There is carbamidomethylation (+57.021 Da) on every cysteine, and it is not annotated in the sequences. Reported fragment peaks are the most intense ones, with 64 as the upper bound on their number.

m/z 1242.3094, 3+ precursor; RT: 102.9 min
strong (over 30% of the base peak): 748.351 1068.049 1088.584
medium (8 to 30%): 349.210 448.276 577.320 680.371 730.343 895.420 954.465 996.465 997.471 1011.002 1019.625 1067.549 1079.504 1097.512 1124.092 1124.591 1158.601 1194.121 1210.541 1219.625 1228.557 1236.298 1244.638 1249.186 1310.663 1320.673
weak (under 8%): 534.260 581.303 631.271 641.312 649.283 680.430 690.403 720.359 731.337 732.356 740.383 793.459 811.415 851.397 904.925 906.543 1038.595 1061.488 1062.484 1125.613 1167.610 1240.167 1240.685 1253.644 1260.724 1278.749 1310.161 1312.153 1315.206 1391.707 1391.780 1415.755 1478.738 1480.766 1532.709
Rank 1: EQIYDVFTTMPQNIQVILLSATMPSDVLEVTTK, 0.99
Modifications: none; Chemical formula: C166H270N38O54S2; Precursor error: +2.0 ppm; Matched intensity: 60%; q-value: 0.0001; Measured neutral mass: 3723.906 Da
Ion assignments: 349.21 [y3] | 448.28 [y4] | 534.26 [b4] | 577.32 [y5] | 581.30 [int. PQNIQ] | 631.27 [b5-H2O] | 641.31 [int. PSDVLE] | 649.28 [b5] | 680.37 [int. PQNIQV] | 690.40 [y6] | 720.36 [a6] | 730.34 [b6-H2O] | 748.35 [b6] | 895.42 [b7] | 996.47 [b8] | 997.47 [b8 iso1] | 1079.50 [b9-H2O] | 1088.58 [y10] | 1097.51 [b9] | 1210.54 [b10-H2O] | 1219.63 [y11] | 1228.56 [b10] | 1236.30 [parent-H2O^3] | 1240.17 [y23-H2O^2] | 1249.19 [y23^2] | 1320.67 [y12] | 1391.71 [y13] | 1415.76 [y26^2] | 1478.74 [y14] | 1480.77 [y27-NH3^2]

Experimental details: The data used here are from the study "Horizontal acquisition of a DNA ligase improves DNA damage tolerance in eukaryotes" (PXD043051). Sample: Adineta vaga. Sample details: material: whole animal soluble protein extract. Proteolytic enzyme: trypsin. Acquisition was done on timsTOF Pro.